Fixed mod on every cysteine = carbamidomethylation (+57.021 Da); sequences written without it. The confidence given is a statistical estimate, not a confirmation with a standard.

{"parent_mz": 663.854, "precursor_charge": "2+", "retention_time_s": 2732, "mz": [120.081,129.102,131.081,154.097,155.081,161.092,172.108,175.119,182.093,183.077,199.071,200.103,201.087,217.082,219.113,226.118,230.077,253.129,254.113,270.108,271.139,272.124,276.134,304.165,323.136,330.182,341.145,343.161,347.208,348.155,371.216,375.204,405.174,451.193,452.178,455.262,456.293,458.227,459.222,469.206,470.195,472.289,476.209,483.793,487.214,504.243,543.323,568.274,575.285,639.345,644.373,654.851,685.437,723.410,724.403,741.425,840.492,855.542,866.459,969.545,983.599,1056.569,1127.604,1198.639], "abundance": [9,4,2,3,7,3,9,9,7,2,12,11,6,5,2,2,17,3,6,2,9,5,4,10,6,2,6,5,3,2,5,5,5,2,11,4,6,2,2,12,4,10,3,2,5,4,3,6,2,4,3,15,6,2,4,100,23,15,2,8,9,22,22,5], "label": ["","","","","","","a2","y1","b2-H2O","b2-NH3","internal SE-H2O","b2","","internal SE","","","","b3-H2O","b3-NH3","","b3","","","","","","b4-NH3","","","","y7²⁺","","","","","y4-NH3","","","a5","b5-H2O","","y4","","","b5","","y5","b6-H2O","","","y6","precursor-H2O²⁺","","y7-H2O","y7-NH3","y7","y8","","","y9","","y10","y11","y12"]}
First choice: QAASEVPTAPLSR
Assignment confidence: 0.99
Other candidates: none close
Molecular formula: C56H95N17O20 | Matched intensity: 65% | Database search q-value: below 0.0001 | Protein match: Uncharacterized protein (LOC101253501, A0A3Q7H255) | Organism: Solanum lycopersicum | Residues the ladder does not order: P10-S12

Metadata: The sample was obtained from Solanum lycopersicum. Conditions of this sample: strain: Micro-Tom; material: stamens from 10 mm floral buds. Digest: trypsin. Mass spectrometer: Q Exactive.